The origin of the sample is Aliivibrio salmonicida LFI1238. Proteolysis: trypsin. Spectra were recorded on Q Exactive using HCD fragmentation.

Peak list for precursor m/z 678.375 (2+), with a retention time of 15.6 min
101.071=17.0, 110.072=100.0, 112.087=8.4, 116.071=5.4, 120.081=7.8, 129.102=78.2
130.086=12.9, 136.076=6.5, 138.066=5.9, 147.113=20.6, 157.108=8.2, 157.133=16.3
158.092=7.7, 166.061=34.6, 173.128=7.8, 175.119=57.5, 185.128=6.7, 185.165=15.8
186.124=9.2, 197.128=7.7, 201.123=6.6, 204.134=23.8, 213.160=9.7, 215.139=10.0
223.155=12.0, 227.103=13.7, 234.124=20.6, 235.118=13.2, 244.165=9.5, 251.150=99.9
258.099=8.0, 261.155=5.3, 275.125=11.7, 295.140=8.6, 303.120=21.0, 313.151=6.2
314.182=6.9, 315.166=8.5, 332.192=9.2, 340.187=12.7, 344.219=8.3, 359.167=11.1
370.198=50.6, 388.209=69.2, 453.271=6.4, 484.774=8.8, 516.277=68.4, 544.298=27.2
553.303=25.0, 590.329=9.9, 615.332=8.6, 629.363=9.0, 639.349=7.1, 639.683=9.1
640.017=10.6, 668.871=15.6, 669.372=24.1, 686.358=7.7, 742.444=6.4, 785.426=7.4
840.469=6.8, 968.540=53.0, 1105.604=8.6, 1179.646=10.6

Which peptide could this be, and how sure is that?
IHHPELLPSQGK
Match confidence: 99%

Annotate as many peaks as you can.
147.113 [y1], 204.134 [y2], 332.192 [y3], 516.277 [y5], 629.363 [y6], 742.444 [y7], 968.540 [y9], 484.774 [y9 2+], 1105.604 [y10], 553.303 [y10 2+], 251.150 [b2], 388.209 [b3], 840.469 [b7], 129.102 [y1-H2O], 130.086 [y1-NH3], 186.124 [y2-H2O], 314.182 [y3-H2O], 315.166 [y3-NH3], 544.298 [y10-H2O 2+], 370.198 [b3-H2O], 223.155 [a2], 669.372 [p-H2O 2+], 227.103 [PE internal], 235.118 [HP internal], 275.125 [HH internal], 295.140 [PSQ-H2O internal], 313.151 [PSQ internal], 340.187 [PEL internal], 453.271 [PELL internal], 101.071 [immonium Q], 110.072 [immonium H]